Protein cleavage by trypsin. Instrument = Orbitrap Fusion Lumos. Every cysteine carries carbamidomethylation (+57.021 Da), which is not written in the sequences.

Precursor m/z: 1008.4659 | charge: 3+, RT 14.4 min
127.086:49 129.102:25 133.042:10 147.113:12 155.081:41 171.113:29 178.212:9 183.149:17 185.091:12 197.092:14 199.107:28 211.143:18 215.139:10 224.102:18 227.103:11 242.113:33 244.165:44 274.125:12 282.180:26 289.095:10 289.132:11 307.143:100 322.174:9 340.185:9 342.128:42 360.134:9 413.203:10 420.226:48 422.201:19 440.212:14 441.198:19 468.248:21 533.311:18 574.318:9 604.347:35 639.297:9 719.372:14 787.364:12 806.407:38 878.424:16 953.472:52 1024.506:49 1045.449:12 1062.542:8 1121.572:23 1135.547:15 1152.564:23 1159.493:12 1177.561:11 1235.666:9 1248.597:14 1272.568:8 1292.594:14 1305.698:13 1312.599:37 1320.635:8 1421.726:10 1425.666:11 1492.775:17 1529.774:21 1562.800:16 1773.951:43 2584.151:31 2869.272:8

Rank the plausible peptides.
GPSPTPEDVSMKEENLCQAFSDALLCK, probability 0.99

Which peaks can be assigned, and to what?
127.086 [a2], 129.102 [y1-H2O], 133.042 [imm C(cam)], 147.113 [y1], 155.081 [b2], 171.113 [int. PT-CO], 185.091 [int. PS], 199.107 [int. PT], 224.102 [b3-H2O], 227.103 [int. PE], 242.113 [b3], 289.095 [int. CQ], 289.132 [y2-H2O], 307.143 [y2], 342.128 [int. PED], 360.134 [int. CQA], 420.226 [y3], 422.201 [b5-H2O], 440.212 [b5], 441.198 [int. PEDV], 533.311 [y4], 604.347 [y5], 639.297 [int. PTPEDV], 719.372 [y6], 806.407 [y7], 953.472 [y8], 1024.506 [y9], 1135.547 [y10-NH3], 1152.564 [y10], 1292.594 [y22++], 1312.599 [y11], 1425.666 [y12], 2584.151 [y22], 2869.272 [y25]

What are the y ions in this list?
y1, y2, y3, y4, y5, y6, y7, y8, y9, y10, y11, y12, y22 and y25.